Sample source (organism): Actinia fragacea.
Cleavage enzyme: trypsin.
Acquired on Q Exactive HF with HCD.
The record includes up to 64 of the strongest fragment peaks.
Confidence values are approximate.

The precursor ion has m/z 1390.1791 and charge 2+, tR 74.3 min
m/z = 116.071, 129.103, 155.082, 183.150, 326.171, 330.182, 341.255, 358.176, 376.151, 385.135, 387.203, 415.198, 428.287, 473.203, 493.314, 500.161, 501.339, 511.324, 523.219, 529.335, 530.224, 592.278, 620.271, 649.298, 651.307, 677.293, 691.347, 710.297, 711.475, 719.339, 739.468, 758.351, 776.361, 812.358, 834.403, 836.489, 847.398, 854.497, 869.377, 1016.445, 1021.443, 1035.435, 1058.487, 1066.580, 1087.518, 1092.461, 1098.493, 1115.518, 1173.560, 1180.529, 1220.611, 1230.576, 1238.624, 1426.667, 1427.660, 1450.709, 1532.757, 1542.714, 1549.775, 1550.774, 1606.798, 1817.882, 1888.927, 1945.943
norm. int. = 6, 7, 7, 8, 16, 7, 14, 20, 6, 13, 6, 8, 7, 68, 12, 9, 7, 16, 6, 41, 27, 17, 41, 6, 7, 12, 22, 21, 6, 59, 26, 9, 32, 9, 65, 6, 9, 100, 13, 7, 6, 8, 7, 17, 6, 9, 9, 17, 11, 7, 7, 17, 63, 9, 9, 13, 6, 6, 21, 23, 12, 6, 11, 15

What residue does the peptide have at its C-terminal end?
It is proline (P).

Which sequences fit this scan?
KLVSTPIDPDGDPDVGPNAGPPYDFVP
How sure: very high, 99%
Runners-up: none in contention

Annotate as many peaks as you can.
y1+ 116.07; internal-GP 155.08; internal-PID 326.17; b3+ 341.26; internal-PPY 358.18; internal-PYD 376.15; internal-DPDG 385.14; internal-GPPY 415.20; b4+ 428.29; internal-PPYD 473.20; a5+ 501.34; b5-H2O+ 511.32; internal-PYDF 523.22; b5+ 529.34; internal-PPYDF 620.27; a7+ 711.48; y6-H2O+ 719.34; b7+ 739.47; y7+ 834.40; b8-H2O+ 836.49; b8+ 854.50; y10-H2O+ 1058.49; b10+ 1066.58; y11+ 1173.56; b12-H2O+ 1220.61; y12+ 1230.58; b12+ 1238.62; y14-H2O+ 1426.67; y14-NH3+ 1427.66; b14+ 1450.71; b15-NH3+ 1532.76; b15+ 1549.78; b15+ 13C 1550.77; b16+ 1606.80; b18+ 1817.88; b19+ 1888.93; b20+ 1945.94

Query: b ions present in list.
b3, b4, b5, b7, b8, b10, b12, b14, b15, b16, b18, b19 and b20.

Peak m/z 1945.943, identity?
m/z 1945.943 is labelled b20+, which refers to the first 20 residues (KLVSTPIDPDGDPDVGPNAG), charge 1+.

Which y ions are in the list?
y1, y7, y11 and y12.

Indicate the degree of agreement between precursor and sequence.
theoretical_mz=1390.1767; error=+1.7 ppm.